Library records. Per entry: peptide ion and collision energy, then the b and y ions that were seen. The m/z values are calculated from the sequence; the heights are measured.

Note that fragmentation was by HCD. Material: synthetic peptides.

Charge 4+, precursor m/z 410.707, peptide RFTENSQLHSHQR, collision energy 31
175.119,480 [y1]
220.622,160 [y3^2+]
264.138,70 [y4^2+]
303.178,300 [y2]
304.177,709 [b2]
332.667,579 [y5^2+]
389.209,400 [y6^2+]
405.224,719 [b3]
440.236,430 [y3]
496.755,420 [y8^2+]
527.268,999 [y4]
534.267,589 [b4]
553.776,250 [y9^2+]
648.310,340 [b5]
664.327,559 [y5]
735.342,100 [b6]
777.411,250 [y6]

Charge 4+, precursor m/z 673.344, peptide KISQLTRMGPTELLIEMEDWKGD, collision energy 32
134.045,70 [y1]
191.066,80 [y2]
242.186,30 [b2]
310.637,10 [y5^2+]
319.161,280 [y3]
440.679,40 [y7^2+]
505.241,170 [y4]
508.289,10 [b9^2+]
570.361,10 [b5]
607.340,70 [b11^2+]
620.267,180 [y5]
671.861,779 [b12^2+]
728.403,999 [b13^2+]
749.310,190 [y6]
784.945,779 [b14^2+]
827.510,40 [b7]
841.487,180 [b15^2+]
880.351,170 [y7]
906.008,140 [b16^2+]
958.550,20 [b8]
1009.393,120 [y8]
1015.572,20 [b9]
1122.477,40 [y9]

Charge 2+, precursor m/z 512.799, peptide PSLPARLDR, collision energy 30
175.119,999 [y1]
185.092,300 [b2]
280.169,220 [y4^2+]
298.176,90 [b3]
364.214,240 [y6^2+]
420.756,170 [y7^2+]
464.272,110 [y8^2+]
727.421,120 [y6]
850.478,809 [b8]
927.537,40 [y8]

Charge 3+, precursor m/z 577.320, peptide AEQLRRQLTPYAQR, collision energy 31
175.119,556 [y1]
201.087,134 [b2]
303.178,31 [y2]
317.669,319 [y5^2+]
329.146,82 [b3]
368.193,62 [y6^2+]
374.215,72 [y3]
377.720,319 [b6^2+]
441.749,124 [b7^2+]
498.291,72 [b8^2+]
537.278,93 [y4]
548.815,278 [b9^2+]
566.815,144 [y9^2+]
598.331,41 [b5]
634.331,999 [y5]
678.873,268 [b11^2+]
701.407,21 [y11^2+]
714.391,360 [b12^2+]
735.378,165 [y6]
765.437,51 [y12^2+]
778.421,494 [b13^2+]
848.462,93 [y7]
976.521,103 [y8]

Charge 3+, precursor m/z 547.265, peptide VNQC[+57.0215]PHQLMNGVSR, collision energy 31
175.119,202 [y1]
214.119,363 [b2]
262.151,141 [y2]
342.177,161 [b3]
361.219,40 [y3]
418.241,262 [y4]
521.267,777 [y9^2+]
532.284,696 [y5]
569.793,898 [y10^2+]
649.808,424 [y11^2+]
663.324,535 [y6]
713.838,192 [y12^2+]
770.859,999 [y13^2+]
776.408,605 [y7]
904.467,706 [y8]
1041.526,182 [y9]
1138.579,747 [y10]
1298.609,40 [y11]

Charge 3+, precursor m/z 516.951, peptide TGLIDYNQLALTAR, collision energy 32
159.076,140 [b2]
175.119,230 [y1]
246.156,40 [y2]
272.160,380 [b3]
347.204,80 [y3]
385.245,100 [b4]
460.288,380 [y4]
500.271,220 [b5]
531.325,999 [y5]
644.409,290 [y6]
663.335,90 [b6]
772.468,60 [y7]
777.378,50 [b7]
886.510,20 [y8]
905.436,180 [b8]
1018.520,150 [b9]

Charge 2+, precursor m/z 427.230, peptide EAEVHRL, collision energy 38
132.102,50 [y1]
201.087,230 [b2]
262.669,80 [y4^2+]
288.203,450 [y2]
425.262,999 [y3]
524.330,629 [y4]
653.373,430 [y5]
724.410,100 [y6]

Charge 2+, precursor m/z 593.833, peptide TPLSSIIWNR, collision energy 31
175.119,50 [y1]
199.108,230 [b2]
289.162,50 [y2]
312.192,150 [b3]
399.224,80 [b4]
475.241,180 [y3]
486.256,20 [b5]
543.309,290 [y9^2+]
588.325,310 [y4]
599.340,20 [b6]
701.409,170 [y5]
712.424,10 [b7]
788.441,380 [y6]
875.473,999 [y7]
988.557,460 [y8]
1085.610,50 [y9]

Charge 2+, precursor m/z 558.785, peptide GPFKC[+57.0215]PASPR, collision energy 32
155.081,420 [b2]
175.119,60 [y1]
272.172,60 [y2]
302.150,170 [b3]
359.204,30 [y3]
408.213,150 [y7^2+]
430.245,130 [b4]
481.747,40 [y8^2+]
527.294,999 [y5]
530.274,110 [y9^2+]
590.276,160 [b5]
687.324,989 [y6]
815.419,390 [y7]
845.397,20 [b8]
962.488,250 [y8]